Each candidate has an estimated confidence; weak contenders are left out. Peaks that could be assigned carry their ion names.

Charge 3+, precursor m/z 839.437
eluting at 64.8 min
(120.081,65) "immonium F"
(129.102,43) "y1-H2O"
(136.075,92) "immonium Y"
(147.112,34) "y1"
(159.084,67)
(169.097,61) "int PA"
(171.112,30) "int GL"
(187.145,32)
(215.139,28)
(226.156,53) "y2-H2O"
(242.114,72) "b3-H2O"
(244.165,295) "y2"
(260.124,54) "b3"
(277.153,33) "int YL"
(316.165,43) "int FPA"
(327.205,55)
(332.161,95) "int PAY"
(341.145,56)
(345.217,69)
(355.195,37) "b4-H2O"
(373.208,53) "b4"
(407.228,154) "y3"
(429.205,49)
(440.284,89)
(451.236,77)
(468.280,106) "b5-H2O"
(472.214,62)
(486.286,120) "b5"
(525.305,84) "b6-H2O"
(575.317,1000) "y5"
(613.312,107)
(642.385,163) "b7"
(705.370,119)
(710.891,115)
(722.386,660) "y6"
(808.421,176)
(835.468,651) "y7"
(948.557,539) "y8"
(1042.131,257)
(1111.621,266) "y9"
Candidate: TTGLLGVTASVMNC[Carbamidomethyl]YLLFPAYPK (99%)
PTMs: carbamidomethylation on C14
Explained intensity: 78%
Bond coverage: 12 of 22
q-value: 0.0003
Protein match: Peroxisomal biogenesis factor 11 (PPAR00522_LOCUS13020, A0A7S0YFR0)
Position in protein: 217-239

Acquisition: Sample origin: Polytomella sp. SAG 198.80. Recorded for this sample: strain: SAG 198.80; material: cells; medium: HBP medium with butyrate (1 gC/L); time: exponential growth phase. enzyme=trypsin. Mass spectrometer: Q Exactive HF.